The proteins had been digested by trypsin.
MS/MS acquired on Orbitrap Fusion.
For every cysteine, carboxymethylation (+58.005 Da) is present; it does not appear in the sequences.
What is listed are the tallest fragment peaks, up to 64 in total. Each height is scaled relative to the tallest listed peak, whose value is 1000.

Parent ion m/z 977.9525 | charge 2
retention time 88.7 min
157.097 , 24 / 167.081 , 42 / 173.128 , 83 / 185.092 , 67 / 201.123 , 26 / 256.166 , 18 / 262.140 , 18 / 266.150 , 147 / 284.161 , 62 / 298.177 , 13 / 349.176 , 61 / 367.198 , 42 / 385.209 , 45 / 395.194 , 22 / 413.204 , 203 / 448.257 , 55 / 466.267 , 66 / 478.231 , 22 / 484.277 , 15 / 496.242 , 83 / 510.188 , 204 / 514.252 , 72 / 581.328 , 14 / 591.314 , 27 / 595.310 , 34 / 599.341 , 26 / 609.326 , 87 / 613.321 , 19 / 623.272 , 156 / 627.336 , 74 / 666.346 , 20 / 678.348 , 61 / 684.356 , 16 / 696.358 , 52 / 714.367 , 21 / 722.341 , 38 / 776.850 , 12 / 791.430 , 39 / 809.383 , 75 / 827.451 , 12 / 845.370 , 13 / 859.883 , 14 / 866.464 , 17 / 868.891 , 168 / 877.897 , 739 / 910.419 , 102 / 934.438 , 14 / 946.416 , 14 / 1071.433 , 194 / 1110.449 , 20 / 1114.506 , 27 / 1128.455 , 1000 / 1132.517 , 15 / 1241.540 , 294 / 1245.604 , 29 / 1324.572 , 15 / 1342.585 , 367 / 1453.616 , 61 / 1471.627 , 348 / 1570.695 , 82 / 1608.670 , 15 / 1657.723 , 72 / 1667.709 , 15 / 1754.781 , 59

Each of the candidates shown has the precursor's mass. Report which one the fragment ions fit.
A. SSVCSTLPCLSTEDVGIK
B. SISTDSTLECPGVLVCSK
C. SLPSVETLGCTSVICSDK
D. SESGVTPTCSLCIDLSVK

It is C, SLPSVETLGCTSVICSDK. Compare the matched b and y ions: 1 for A, 4 for B, 23 for C and 1 for D.

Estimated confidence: 99%
Peak identities: 262.14 [y2+ +DK] | 349.18 [y3+ +S] | 510.19 [y4+ +C] | 623.27 [y5+ +I] | 722.34 [y6+ +V] | 910.42 [y8+ +TS] | 1071.43 [y9+ +C] | 1128.46 [y10+ +G] | 1241.54 [y11+ +L] | 1342.59 [y12+ +T] | 1471.63 [y13+ +E] | 1570.70 [y14+ +V] | 1657.72 [y15+ +S] | 1754.78 [y16+ +P] | 877.90 [y16++] | 934.44 [y17++ +L] | 201.12 [b2+ +SL] | 298.18 [b3+ +P] | 385.21 [b4+ +S] | 484.28 [b5+ +V] | 613.32 [b6+ +E] | 714.37 [b7+ +T] | 827.45 [b8+ +L] | 1110.45 [y10-H2O+] | 1324.57 [y12-H2O+] | 1453.62 [y13-H2O+] | 776.85 [y14-H2O++] | 868.89 [y16-H2O++] | 367.20 [b4-H2O+] | 466.27 [b5-H2O+] | 595.31 [b6-H2O+] | 696.36 [b7-H2O+] | 866.46 [b9-H2O+] | 173.13 [a2+] | 157.10 [internal PS-CO] | 167.08 [internal PS-H2O] | 185.09 [internal PS] | 266.15 [internal PSV-H2O] | 284.16 [internal PSV] | 413.20 [internal PSVE] | 514.25 [internal PSVET] | 627.34 [internal PSVETL]